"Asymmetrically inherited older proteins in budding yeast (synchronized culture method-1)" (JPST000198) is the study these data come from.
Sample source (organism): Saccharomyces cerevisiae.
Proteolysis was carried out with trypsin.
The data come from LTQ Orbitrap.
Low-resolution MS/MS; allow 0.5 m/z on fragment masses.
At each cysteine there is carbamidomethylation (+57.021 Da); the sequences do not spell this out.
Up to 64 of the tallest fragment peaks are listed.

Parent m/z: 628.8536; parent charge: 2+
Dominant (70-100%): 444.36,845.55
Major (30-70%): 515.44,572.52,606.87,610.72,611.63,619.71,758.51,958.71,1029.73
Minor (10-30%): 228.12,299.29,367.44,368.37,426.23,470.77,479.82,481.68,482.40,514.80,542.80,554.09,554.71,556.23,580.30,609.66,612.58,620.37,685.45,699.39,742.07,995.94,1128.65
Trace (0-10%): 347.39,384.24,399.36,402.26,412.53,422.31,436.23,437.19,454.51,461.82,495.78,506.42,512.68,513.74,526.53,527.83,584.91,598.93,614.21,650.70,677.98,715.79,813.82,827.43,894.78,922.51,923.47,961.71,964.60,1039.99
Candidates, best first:
  INAISWKPAEK (prob. 99%)
Modified residues: none
Molecular formula: C58H93N15O16
Theoretical neutral mass: 1255.6925 Da
Mass error: +0.1 ppm
Share of listed intensity explained: 49%
Protein match: Actin-interacting protein 1 (AIP1, P46680)
Neutral mass: 1255.693 Da
Residues whose order the peaks leave open: I1-N2, A9-K11
Marked peaks: [(845.55, "y7"), (444.36, "y4"), (619.71, "precursor-H2O++"), (758.51, "y6"), (572.52, "y5"), (958.71, "y8"), (515.44, "y9++"), (1029.73, "y9"), (479.82, "y8++"), (299.29, "b3"), (685.45, "b6"), (228.12, "b2"), (482.40, "b5-NH3"), (827.43, "y7-H2O"), (347.39, "y3"), (384.24, "a4"), (964.60, "b9-NH3")]